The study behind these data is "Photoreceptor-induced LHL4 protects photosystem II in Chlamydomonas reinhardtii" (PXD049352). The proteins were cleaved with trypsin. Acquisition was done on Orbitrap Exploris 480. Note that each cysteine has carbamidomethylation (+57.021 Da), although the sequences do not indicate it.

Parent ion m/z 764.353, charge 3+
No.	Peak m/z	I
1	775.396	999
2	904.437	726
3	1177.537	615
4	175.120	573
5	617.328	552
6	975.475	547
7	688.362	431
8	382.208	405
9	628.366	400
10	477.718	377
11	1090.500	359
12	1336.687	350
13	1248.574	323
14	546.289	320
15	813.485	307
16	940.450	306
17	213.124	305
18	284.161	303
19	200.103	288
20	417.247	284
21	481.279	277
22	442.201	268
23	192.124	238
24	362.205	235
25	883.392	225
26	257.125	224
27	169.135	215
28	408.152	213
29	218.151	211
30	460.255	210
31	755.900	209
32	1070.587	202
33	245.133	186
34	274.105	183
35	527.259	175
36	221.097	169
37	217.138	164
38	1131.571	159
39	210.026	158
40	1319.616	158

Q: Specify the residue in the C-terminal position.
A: Arginine, i.e. R.

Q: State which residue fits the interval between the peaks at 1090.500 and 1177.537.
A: The gap equals 87.037 and corresponds to serine (S), which has a residue mass of 87.032.

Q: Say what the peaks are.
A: y1 at 175.120; y3 at 417.247; y4 at 546.289; y5 at 617.328; y6 at 688.362; y7 at 775.396; y8 at 904.437; y9 at 975.475; y10 at 1090.500; y11 at 1177.537; y12 at 1248.574; y13 at 1319.616; b2 at 200.103; b5 at 527.259; b9-18 at 883.392; internal QQ at 257.125; internal TDG at 274.105

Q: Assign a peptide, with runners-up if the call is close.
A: {"AQQQATDGTAAASDAESAAELER": 0.99}